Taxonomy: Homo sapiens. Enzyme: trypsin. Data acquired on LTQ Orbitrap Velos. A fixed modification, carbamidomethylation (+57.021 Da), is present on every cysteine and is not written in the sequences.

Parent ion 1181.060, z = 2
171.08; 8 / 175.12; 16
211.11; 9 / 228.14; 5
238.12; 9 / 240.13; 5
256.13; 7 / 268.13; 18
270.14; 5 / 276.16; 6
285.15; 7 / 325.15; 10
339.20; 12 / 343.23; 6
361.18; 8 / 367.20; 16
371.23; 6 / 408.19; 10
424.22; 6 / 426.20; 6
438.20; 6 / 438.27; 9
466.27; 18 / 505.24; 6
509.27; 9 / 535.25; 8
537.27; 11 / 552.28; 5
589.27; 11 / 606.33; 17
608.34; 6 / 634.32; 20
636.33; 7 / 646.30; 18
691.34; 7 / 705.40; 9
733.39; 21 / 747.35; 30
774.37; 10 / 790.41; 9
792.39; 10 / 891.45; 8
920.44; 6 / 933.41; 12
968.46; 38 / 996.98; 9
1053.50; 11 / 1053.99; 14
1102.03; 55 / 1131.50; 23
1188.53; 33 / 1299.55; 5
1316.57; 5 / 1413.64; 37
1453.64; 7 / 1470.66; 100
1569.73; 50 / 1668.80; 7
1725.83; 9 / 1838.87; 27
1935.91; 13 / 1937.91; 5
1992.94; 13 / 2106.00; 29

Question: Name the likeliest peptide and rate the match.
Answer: TGPP(ox)GPP(ox)GVVGPQGPTGETGPMGER (0.90)

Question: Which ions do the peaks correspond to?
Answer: P(ox)G internal = 171.08, y1 = 175.12, PP(ox) internal = 211.11, a3 = 228.14, b3-H2O = 238.12, b3 = 256.13, GPP(ox) internal = 268.13, P(ox)GV internal = 270.14, GPP(ox)G internal = 325.15, y3 = 361.18, PP(ox)GV internal = 367.20, b5-H2O = 408.19, b5 = 426.20, P(ox)GPP(ox)G internal = 438.20, PP(ox)GVV internal = 466.27, b6-H2O = 505.24, PP(ox)GPP(ox)G internal = 535.25, P(ox)GPP(ox)GV internal = 537.27, y5 = 589.27, y6 = 646.30, y7 = 747.35, b9-H2O = 774.37, b9 = 792.39, b10 = 891.45, y9 = 933.41, y20++ = 968.46, y21++ = 996.98, y22++ = 1053.50, y23++ = 1102.03, y11 = 1131.50, y12 = 1188.53, y13-NH3 = 1299.55, y14 = 1413.64, y15-NH3 = 1453.64, y15 = 1470.66, y16 = 1569.73, y17 = 1668.80, y18 = 1725.83, y19 = 1838.87, y20 = 1935.91, y21 = 1992.94, y22 = 2106.00

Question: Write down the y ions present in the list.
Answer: y1, y3, y5, y6, y7, y9, y11, y12, y14, y15, y16, y17, y18, y19, y20, y21, y22 and y23.